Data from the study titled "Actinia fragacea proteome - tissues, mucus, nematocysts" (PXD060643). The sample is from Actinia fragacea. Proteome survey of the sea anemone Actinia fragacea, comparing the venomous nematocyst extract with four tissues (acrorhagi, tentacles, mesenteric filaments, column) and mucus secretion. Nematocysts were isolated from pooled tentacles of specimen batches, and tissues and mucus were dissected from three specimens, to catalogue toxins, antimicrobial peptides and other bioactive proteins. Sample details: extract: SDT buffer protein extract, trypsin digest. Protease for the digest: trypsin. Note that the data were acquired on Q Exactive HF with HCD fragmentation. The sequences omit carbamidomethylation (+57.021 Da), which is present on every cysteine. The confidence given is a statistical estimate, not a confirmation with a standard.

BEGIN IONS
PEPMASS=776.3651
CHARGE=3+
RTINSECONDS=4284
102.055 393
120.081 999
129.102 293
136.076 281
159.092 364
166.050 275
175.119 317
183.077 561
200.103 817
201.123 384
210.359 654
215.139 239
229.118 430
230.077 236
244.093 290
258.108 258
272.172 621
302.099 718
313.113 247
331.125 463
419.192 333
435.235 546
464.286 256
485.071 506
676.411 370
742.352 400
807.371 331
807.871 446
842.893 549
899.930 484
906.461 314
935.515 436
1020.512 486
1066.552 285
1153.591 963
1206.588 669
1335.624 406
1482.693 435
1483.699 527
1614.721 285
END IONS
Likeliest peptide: AQDNTLAMFEWNDDKLYPR - almost certain, 99%
PTMs: none; Chemical formula: C103H151N27O33S; Matched intensity: 61%; Cleavages seen: 12 of 18; Protein match: Acidic mammalian chitinase-like (LOC116307680, A0A6P8J1N3); Specificity: one end was not made by the enzyme
Fragment ions: immonium E (102.06) | immonium F (120.08) | immonium Y (136.08) | immonium W (159.09) | y1 (175.12) | b2-17 (183.08) | b2 (200.10) | int. TL (215.14) | int. DN (230.08) | int. QD (244.09) | y2 (272.17) | int. DNT-18 (313.11) | int. DNT (331.13) | y3 (435.24) | y5 (676.41) | y12(2+) (807.37) | y12(2+) isotope (807.87) | y13(2+) (842.89) | y7 (906.46) | y8 (1020.51) | y9 (1206.59) | y10 (1335.62) | y11 (1482.69) | y11 isotope (1483.70)